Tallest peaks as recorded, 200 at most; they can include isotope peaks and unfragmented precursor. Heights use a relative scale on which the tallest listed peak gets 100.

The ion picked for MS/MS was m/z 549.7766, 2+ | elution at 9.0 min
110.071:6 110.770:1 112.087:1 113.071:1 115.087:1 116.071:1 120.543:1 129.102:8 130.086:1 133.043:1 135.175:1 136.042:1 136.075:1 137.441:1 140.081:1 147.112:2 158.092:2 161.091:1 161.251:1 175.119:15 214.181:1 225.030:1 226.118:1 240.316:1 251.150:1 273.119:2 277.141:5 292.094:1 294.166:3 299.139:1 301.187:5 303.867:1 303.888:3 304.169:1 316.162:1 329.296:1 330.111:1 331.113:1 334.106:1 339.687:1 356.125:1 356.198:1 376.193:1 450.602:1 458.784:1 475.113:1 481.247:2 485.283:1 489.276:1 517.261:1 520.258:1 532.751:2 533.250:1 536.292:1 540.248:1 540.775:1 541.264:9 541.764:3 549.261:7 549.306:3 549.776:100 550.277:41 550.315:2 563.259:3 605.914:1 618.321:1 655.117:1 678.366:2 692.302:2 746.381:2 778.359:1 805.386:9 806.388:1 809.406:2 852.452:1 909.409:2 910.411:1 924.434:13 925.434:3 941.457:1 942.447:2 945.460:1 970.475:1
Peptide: HRIEAAMDR - very high, 99%
Calculated mass: 1097.5400 Da
Cleavages seen: 8 of 8
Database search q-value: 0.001
From protein: Afadin (AFDN, P55196)
Residues: 1290-1298
Protein's organism: Homo sapiens
Precursor neutral mass: 1097.539 Da
Peak identities: 110.07 (immonium H) | 112.09 (immonium R-17) | 158.09 (y1-17) | 175.12 (y1) | 273.12 (y2-17) | 277.14 (b2-17) | 294.17 (b2) | 304.17 (b5^2+) | 339.69 (b6^2+) | 481.25 (y8^2+) | 536.29 (b4) | 540.78 (precursor-18^2+) | 541.26 (precursor-17^2+) | 541.76 (precursor-17^2+ M+1) | 549.78 (precursor^2+) | 550.28 (precursor^2+ M+1) | 563.26 (y5) | 678.37 (b6) | 692.30 (y6) | 805.39 (y7) | 806.39 (y7 M+1) | 809.41 (b7) | 924.43 (b8) | 925.43 (b8 M+1)

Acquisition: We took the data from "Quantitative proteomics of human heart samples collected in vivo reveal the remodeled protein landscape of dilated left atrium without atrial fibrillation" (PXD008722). The biological material was derived from Homo sapiens. Conditions of this sample: material: right atrium biopsy; clinical group: mitral valve regurgitation; fraction: 6. Peptides were produced with trypsin as the protease. Note that the data were acquired on Q Exactive with HCD fragmentation.